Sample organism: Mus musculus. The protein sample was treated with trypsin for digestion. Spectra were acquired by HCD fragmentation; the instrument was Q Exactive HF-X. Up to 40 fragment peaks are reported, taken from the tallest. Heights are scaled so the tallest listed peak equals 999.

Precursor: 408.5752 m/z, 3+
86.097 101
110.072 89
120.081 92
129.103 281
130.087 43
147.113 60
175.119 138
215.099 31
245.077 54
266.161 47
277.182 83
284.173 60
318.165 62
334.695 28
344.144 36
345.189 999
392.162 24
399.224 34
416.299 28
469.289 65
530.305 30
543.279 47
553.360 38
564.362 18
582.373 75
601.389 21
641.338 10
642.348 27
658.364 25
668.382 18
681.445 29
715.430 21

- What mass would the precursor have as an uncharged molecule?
  Subtract 1.00728 from the m/z and multiply the result by 3: 1222.704 Da.

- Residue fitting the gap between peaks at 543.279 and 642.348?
  Between the peaks lies a gap of 99.069, matching valine (V), for which the residue mass is 99.068.

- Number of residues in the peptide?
  11 residues long.

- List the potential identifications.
  AKDEVVLGKHK
Match probability: 0.99

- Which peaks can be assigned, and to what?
  imm(L/I) 86.097
imm(H) 110.072
y1-H2O 129.103
y1-NH3 130.087
y1 147.113
y2-H2O 266.161
y2 284.173
internal DEV 344.144
y4 469.289
b10-H2O^2 530.305
b5 543.279
y5 582.373
b6 642.348
y6 681.445

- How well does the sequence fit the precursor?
  The mass error is +0.3 ppm, as the calculated m/z is 408.5751.